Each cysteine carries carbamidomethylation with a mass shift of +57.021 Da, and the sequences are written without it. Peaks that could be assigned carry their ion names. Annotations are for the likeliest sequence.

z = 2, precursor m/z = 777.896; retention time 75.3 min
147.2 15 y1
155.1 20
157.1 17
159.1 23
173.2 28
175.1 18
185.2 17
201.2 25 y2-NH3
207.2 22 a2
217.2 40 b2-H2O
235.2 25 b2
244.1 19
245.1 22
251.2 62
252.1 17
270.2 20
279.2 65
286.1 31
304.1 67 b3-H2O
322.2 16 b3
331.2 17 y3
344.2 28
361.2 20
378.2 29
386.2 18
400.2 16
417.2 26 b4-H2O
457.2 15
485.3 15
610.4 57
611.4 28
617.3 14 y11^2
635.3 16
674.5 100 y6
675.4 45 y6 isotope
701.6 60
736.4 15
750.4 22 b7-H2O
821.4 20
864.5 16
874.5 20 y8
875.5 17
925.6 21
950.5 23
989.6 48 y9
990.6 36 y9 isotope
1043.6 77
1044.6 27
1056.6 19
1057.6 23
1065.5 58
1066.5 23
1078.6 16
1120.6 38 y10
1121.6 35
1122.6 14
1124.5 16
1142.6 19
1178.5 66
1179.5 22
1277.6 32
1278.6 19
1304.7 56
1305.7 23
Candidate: FSSLMDSIPM(+15.99)VLAK (99%)
Modifications: oxidation on M10
Elemental formula: C69H115N15O21S2
Bond coverage: 8 of 13
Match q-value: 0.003
Stretches of unproven order: F1-S2, S7-I8, P9-V11, L12-A13

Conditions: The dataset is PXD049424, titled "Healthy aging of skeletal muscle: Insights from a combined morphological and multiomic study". The sample material stems from Homo sapiens. Sample conditions: material: skeletal muscle biopsy; clinical group: healthy (no neuromuscular disorder); extract: whole tissue protein lysate, tryptic digest. Digestion: trypsin. Fragmentation by HCD; spectra measured on Orbitrap Fusion Lumos. Low-resolution MS/MS; allow 0.5 m/z on fragment masses.